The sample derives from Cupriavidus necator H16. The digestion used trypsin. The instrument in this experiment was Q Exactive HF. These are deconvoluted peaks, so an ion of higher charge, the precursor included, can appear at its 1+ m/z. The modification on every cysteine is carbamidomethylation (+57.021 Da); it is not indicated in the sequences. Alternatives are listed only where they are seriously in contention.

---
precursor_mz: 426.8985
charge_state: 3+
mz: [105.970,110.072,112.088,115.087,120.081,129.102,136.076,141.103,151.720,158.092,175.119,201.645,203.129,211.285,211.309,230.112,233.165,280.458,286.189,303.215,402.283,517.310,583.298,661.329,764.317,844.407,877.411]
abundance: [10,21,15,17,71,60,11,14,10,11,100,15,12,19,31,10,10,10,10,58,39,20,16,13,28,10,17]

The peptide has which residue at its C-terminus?
R (arginine).

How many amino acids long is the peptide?
The peptide is 10 residues long.

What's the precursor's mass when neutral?
Multiplying (m/z − 1.00728) by 3 gives a neutral mass of 1277.674 Da.

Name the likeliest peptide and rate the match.
LFRDETDVKR [99%]

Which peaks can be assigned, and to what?
112.088: imm(R-NH3); 120.081: imm(F); 158.092: y1-NH3; 175.119: y1; 201.645: y3++; 233.165: a2; 286.189: y2-NH3; 303.215: y2; 402.283: y3; 517.310: y4; 583.298: y9++; 661.329: b5; 844.407: y7-H2O; 877.411: b7

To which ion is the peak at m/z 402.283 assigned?
Peak at m/z 402.283, assigned y3: the last 3 residues (VKR), charge 1+.

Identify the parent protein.
DUF47 domain-containing protein (H16_A2274, Q0K9F0), residues 166 to 175.

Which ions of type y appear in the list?
y1, y2, y3, y4 and y9.

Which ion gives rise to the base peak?
At m/z 175.119: y1, corresponding to the last residue (R), charge 1+.